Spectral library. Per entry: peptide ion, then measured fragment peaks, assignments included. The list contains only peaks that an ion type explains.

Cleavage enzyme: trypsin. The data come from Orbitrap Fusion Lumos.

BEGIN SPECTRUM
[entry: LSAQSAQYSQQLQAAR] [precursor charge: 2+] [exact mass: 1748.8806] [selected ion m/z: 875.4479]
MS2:
{1064.546, 999} (y9)
{901.483, 931} (y8)
{1350.670, 851} (y12)
{1192.603, 835} (y10)
{1263.638, 619} (y11)
{175.119, 265} (y1)
{814.447, 233} (y7)
{317.193, 231} (y3)
{686.395, 220} (y6)
{200.102, 217} (int. AQ)
{287.135, 215} (int. SAQ)
{254.149, 200} (b3-18)
{201.123, 191} (b2)
{558.339, 181} (y5)
{183.113, 160} (b2-18)
{1175.581, 160} (y10-17)
{101.071, 145} (imm(Q))
{246.155, 128} (y2)
{269.124, 128} (int. SAQ-18)
{400.218, 85} (b4)
{1333.646, 85} (y12-17)
{159.076, 78} (int. SA)
{216.098, 74} (int. QS)
{1047.526, 68} (y9-17)
{173.128, 66} (a2)
{884.460, 56} (y8-17)
{1478.735, 54} (y13)
{198.086, 49} (int. QS-18)
{272.162, 43} (b3)
{1174.591, 42} (y10-18)
{731.357, 40} (y13-17(2+))
{1246.620, 39} (y11-17)
{730.864, 39} (y13-18(2+))
{382.210, 37} (b4-18)
{1332.672, 36} (y12-18)
{131.081, 36} (int. SA-28)
{1046.541, 32} (y9-18)
{797.428, 29} (y7-17)
{158.093, 28} (y1-17)
END SPECTRUM
Assignment confidence: very strong